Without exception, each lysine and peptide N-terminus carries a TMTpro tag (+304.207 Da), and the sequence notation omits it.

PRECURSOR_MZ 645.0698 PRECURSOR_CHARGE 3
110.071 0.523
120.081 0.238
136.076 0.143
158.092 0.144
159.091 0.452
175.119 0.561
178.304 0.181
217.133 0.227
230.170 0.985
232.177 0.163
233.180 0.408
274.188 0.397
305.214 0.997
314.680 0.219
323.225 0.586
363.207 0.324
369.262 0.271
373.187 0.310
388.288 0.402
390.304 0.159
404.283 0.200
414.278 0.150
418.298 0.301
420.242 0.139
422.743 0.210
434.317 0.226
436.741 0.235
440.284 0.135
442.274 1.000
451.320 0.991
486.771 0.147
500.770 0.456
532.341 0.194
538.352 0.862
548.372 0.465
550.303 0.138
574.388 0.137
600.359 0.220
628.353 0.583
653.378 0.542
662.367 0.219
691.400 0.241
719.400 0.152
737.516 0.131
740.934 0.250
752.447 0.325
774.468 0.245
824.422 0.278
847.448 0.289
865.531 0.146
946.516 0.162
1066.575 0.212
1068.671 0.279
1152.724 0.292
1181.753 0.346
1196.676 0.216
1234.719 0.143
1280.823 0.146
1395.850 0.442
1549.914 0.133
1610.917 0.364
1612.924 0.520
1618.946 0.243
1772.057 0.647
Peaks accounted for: [(451.32, "y1+"), (538.35, "y2+"), (653.38, "y3+"), (752.45, "y4+"), (865.53, "y5+"), (1196.68, "y7+"), (737.52, "b1+"), (369.26, "b1++"), (1068.67, "b3+"), (1181.75, "b4+"), (1280.82, "b5+"), (1395.85, "b6+"), (1066.58, "y6-NH3+"), (159.09, "immonium W"), (305.21, "intact tag")]
Call: KIW[+31.9898]LVDSK
Reliability: 90%
Alternative assignments: n/a
Mods: dioxidation on W3; Molecular formula: C71[13C]21H152N14[15N]6O23; Calculated monoisotopic mass: 1932.1866 Da; Intensity explained: 30%; Cleavages seen: 6 of 7; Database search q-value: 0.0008; From protein: NADP-dependent malic enzyme (Me1, P06801)

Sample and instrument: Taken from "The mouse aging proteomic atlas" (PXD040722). Sample origin: Mus musculus. The sample: strain: C57BL/6J; genotype: wild type; mixed in run: ages 6, 15, 24 and 30 months. enzyme=trypsin. The instrument in this experiment was Orbitrap Fusion Lumos.